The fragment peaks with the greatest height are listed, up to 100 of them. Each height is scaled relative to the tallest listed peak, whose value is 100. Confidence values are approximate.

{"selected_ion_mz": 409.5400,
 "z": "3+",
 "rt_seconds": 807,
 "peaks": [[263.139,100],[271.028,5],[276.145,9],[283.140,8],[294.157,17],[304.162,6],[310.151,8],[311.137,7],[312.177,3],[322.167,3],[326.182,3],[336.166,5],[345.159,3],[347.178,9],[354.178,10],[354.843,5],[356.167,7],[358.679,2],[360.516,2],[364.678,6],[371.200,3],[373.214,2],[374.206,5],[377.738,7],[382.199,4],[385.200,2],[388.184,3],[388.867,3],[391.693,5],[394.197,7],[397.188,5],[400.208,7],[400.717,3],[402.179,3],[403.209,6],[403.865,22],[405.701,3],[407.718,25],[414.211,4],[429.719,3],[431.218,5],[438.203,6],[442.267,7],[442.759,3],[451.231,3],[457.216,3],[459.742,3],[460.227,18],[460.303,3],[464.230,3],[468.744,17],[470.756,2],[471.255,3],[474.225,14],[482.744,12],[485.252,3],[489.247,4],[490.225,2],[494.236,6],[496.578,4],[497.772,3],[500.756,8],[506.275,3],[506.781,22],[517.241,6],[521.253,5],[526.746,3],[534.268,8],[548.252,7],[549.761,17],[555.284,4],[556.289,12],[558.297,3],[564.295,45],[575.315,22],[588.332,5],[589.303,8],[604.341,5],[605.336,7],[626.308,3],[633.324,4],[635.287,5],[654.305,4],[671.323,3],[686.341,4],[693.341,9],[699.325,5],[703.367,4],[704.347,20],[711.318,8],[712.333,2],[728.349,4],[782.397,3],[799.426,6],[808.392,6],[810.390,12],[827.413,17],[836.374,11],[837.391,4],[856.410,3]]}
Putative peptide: KGNAYHGVHPF
Match confidence: 0.99
Chemical formula: C57H79N17O14 | Calculated monoisotopic mass: 1225.5992 Da | Error: -0.9 ppm | Bond coverage: 9 of 10 | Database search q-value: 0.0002 | From protein: LarA-like N-terminal domain-containing protein (MXAN_1529, Q1DC42) | Residues: 457-467 | Organism: Myxococcus xanthus | Peptide ends: one end was not made by the enzyme | Order not shown by the fragments: P10-F11
Interpreted peaks:
263.139: y2
283.140: b3-NH3
294.157: internal HGV
336.166: b6++
347.178: y6++
354.178: b4-NH3
356.167: b7-NH3++
364.678: b7++
371.200: b4
403.865: p-NH3+++
405.701: b8-NH3++
414.211: b8++
431.218: internal HGVH
464.230: y8++
474.225: b9-NH3++
482.744: b9++
506.275: a5
517.241: b5-NH3
521.253: y9++
534.268: b5
549.761: y10++
556.289: y5
654.305: b6-NH3
671.323: b6
693.341: y6
711.318: b7-NH3
728.349: b7
799.426: a8
810.390: b8-NH3
827.413: b8
856.410: y7

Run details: The sample was obtained from Myxococcus xanthus DK 1622. Conditions of this sample: strain: DK1622 background; material: cells. Enzyme: trypsin. Note that the data were acquired on Orbitrap Exploris 480 with HCD fragmentation.